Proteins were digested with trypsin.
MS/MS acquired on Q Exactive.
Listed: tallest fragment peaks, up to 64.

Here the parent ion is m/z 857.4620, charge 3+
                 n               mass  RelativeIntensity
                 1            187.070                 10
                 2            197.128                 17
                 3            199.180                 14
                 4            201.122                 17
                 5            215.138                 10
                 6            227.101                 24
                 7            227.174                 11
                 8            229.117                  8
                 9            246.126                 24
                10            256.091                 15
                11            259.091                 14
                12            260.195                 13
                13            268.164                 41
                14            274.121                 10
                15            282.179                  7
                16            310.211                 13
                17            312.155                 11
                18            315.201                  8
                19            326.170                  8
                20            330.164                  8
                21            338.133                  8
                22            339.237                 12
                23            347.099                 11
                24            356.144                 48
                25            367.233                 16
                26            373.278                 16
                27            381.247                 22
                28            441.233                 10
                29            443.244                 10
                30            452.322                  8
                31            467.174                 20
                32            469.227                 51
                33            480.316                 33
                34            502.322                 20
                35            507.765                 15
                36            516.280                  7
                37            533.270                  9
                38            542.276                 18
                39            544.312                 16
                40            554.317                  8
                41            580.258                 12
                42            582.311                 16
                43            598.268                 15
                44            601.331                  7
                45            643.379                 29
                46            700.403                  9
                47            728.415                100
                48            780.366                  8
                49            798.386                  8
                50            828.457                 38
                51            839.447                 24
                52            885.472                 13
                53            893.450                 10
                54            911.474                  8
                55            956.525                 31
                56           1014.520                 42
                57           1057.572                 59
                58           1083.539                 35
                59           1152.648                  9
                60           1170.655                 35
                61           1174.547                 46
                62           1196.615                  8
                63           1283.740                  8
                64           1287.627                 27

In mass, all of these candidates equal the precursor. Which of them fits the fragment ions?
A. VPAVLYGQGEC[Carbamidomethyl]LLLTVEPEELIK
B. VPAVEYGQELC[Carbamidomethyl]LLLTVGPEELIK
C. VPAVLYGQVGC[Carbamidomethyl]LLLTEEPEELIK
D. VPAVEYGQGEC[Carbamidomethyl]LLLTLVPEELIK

A.

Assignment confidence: 90%
Other contenders: PVAVLYGQGEC[Carbamidomethyl]LLLTVEPEELIK - 10%
Explained peaks for the first candidate:
mz,ion
728.415,y6
1057.572,y9
469.227,internal-PEEL
356.144,internal-EPE
1174.547,b11
1014.520,b10
268.164,b3
828.457,b8
1170.655,y10
480.316,b5
956.525,y8
643.379,b6
1287.627,b12
839.447,y7-H2O
227.101,internal-EP
246.126,internal-C[Carbamidomethyl]L-CO
381.247,internal-PAVL
502.322,y4
201.122,internal-TV
197.128,b2
367.233,b4
582.311,internal-PEELI
373.278,y3
544.312,internal-PAVLY
259.091,internal-EE
199.180,internal-LL-CO
885.472,b9
260.195,y2
339.237,a4
227.174,internal-LL
347.099,internal-GEC[Carbamidomethyl]
312.155,internal-TVE-H2O
187.070,internal-GE
274.121,internal-C[Carbamidomethyl]L
443.244,internal-LTVE
215.138,internal-LT
700.403,b7
1152.648,y10-H2O
338.133,internal-EPE-H2O
326.170,internal-VEP
452.322,a5
1283.740,y11
229.117,internal-VE
330.164,internal-TVE
601.331,internal-PAVLYG